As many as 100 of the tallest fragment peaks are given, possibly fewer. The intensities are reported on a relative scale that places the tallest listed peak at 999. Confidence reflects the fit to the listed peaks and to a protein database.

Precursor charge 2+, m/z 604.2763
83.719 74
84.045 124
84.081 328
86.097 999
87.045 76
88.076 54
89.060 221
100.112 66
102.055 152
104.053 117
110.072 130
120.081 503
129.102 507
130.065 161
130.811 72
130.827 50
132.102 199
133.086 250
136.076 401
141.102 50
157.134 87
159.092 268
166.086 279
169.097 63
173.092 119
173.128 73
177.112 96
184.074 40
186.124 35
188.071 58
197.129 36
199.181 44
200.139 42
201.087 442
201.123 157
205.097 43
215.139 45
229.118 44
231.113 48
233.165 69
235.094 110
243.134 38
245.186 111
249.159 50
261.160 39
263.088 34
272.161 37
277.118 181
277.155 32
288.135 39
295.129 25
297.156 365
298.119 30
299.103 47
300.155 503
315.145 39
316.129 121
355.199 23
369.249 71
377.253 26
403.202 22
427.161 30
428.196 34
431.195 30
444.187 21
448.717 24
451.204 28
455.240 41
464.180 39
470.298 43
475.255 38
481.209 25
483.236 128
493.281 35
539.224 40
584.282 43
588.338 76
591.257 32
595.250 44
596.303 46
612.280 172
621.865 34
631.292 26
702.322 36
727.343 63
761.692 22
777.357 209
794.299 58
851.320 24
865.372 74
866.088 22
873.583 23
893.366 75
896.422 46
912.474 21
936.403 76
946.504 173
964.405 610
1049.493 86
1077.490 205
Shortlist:
- AEVMPAQWEF - 99%
Modified residues: none
Chemical formula: C56H78N12O16S
Backbone bonds with an ion: 6 of 9
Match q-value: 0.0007
Protein match: Glutamine synthetase (GLUL, P15104)
Protein positions: 195-204
Neutral mass: 1206.538 Da
Order not fixed by the main ion series: A1-E2, P5-Q7
Interpreted peaks: y1 +F 166.086 | y2 +E 295.129 | y3 +W 481.209 | y6 +PAQ 777.357 | b2 +AE 201.087 | b3 +V 300.155 | b4 +M 431.195 | b7 +PAQ 727.343 | y2-H2O 277.118 | y4-H2O 591.257 | a2 173.092 | a3 272.161 | a4 403.202 | int PAQ 297.156 | int MPAQ 428.196 | int QWE 444.187 | int PAQW 483.236 | int PAQWE 612.280 | immonium E-H2O 84.045 | immonium E 102.055 | immonium M 104.053 | immonium F 120.081 | immonium W 159.092

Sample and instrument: The sample is from Homo sapiens. Sample conditions: material: lung tumor tissue; clinical group: non-small cell lung carcinoma; extract: MHC class I immunoprecipitation (W6/32), eluted peptides. Data were acquired on peptides that had not been treated with a protease. Spectra were acquired on orbitrap.